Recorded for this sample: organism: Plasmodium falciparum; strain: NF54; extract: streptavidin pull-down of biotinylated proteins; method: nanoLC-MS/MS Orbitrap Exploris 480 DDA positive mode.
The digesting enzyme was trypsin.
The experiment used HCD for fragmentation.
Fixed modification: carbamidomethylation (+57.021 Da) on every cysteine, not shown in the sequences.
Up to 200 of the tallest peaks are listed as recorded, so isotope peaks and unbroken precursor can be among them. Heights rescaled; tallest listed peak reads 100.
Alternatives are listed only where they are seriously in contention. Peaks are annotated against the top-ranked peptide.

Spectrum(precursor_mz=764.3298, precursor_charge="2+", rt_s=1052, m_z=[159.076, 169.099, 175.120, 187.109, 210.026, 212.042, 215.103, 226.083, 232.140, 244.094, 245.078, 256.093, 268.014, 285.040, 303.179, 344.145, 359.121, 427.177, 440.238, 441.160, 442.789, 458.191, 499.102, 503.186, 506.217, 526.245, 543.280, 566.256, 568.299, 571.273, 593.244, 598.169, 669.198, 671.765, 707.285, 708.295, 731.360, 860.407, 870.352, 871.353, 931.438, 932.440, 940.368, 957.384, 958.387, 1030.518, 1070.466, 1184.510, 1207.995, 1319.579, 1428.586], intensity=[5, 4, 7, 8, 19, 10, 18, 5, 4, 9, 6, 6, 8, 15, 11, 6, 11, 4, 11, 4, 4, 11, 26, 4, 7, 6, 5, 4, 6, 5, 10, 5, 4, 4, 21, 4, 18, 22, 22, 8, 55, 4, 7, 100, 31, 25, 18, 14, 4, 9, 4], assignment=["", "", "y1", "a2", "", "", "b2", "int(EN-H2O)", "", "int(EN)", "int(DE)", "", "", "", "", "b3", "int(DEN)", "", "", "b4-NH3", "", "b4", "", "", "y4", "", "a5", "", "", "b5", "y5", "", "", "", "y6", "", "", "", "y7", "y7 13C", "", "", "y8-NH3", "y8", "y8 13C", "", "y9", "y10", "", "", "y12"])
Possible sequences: {"VDENISYNSCGNR": 0.99}
Modified residues: only the fixed ones
Calculated mass: 1526.6420 Da
Precursor error: +2.0 ppm
Cleavages seen: 10 of 12